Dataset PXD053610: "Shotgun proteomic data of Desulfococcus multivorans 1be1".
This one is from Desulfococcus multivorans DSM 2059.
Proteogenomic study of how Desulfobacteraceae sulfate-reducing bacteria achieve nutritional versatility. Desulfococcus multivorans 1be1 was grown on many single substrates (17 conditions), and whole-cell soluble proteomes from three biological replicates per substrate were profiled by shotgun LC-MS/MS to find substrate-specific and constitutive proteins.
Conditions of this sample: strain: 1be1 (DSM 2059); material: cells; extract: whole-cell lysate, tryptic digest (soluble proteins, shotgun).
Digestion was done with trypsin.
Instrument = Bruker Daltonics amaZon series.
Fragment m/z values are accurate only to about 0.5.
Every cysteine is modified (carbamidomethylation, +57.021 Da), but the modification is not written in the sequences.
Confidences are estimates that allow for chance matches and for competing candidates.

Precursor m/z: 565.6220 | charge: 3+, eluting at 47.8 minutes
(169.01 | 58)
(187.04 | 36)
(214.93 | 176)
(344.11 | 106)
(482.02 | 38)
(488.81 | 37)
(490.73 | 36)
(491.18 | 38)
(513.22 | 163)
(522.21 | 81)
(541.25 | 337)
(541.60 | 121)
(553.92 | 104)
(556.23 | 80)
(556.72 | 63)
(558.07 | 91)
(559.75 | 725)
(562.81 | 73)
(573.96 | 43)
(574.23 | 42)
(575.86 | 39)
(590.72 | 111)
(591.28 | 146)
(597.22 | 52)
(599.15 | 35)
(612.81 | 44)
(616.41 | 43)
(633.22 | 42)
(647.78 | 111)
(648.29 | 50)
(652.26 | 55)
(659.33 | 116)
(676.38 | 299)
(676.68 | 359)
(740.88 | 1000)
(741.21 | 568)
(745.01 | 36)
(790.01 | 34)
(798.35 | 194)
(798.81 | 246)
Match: VDEGNVTATRPMYGGK 99%
Mods: none
Formula: C71H115N21O25S
Calculated mass: 1693.8094 Da
Mass error: +20.5 ppm
Share of listed intensity explained: 60%
Cleavages seen: 8 of 15
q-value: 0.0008
Protein: Electron transfer flavoprotein subunit alpha (dsmv_1911, S7TXY0)
Position in protein: 126-141
Species: Desulfococcus multivorans
Stretches of unproven order: A8-R10, P11-K16
Peak annotations: 652.26 [y(6)+]; 490.73 [y(9)++]; 541.25 [y(10)++]; 591.28 [y(11)++]; 647.78 [y(12)++]; 676.68 [y(13)++]; 740.88 [y(14)++]; 798.81 [y(15)++]; 214.93 [b(2)+]; 344.11 [b(3)+]; 522.21 [b(10)++]; 597.22 [b(6)-NH3+]; 513.22 [b(10)-H2O++]; 559.75 [precursor-H2O+++]